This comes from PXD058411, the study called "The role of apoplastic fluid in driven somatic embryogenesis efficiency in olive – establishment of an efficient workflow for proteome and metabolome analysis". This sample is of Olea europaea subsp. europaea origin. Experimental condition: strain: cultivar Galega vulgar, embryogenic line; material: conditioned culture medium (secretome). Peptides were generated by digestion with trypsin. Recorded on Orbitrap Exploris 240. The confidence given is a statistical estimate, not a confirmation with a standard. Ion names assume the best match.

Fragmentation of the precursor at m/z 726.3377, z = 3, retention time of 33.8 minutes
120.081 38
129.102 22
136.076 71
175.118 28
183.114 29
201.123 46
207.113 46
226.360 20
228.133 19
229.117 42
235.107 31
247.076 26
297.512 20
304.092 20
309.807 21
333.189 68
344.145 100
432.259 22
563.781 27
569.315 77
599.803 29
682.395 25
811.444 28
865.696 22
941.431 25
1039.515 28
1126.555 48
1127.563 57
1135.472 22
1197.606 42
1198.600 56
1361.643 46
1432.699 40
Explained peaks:
175.118 y1 +R
333.189 y3 +SA
432.259 y4 +V
569.315 y5 +H
682.395 y6 +I
811.444 y7 +E
1039.515 y9 +NN
1126.555 y10 +S
563.781 y10(2+)
1197.606 y11 +A
229.117 b2 +ID
344.145 b3 +D
201.123 a2
207.113 int AY-CO
228.133 int GVA
235.107 int AY
247.076 int DM
136.076 imm Y
1127.563 y10+i
1198.600 y11+i
Proposed sequence: IDDMDGVAYASNNEIHVSAR
Posterior probability: 0.99
PTMs: none; Calculated monoisotopic mass: 2175.9855 Da; Share of listed intensity explained: 72%; Bonds covered: 11 of 19; Observed mass: 2175.991 Da; Cleavage: one end was not made by the enzyme